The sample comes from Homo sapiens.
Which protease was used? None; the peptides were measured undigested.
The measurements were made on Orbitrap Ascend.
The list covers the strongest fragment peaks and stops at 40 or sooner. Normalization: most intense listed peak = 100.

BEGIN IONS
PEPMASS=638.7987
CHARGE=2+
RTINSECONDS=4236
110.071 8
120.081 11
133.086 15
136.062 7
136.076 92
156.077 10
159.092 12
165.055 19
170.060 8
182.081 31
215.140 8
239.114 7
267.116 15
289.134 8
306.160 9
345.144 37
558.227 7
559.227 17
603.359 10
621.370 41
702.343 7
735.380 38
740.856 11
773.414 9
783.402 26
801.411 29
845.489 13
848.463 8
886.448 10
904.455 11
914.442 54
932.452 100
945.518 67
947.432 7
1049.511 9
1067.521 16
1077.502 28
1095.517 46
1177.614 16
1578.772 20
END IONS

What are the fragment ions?
182.081 -> y1 +Y, 345.144 -> y2 +Y, 947.432 -> y7, 702.343 -> b6, 801.411 -> b7 +V, 932.452 -> b8 +M, 1095.517 -> b9 +Y, 783.402 -> b7-H2O, 914.442 -> b8-H2O, 1077.502 -> b9-H2O, 773.414 -> a7, 904.455 -> a8, 1067.521 -> a9, 136.076 -> Imm-Y

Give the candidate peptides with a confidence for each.
1. ESIDRTVMYY (confident)

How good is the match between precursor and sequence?
Calculated m/z: 638.7975; error: +1.8 ppm.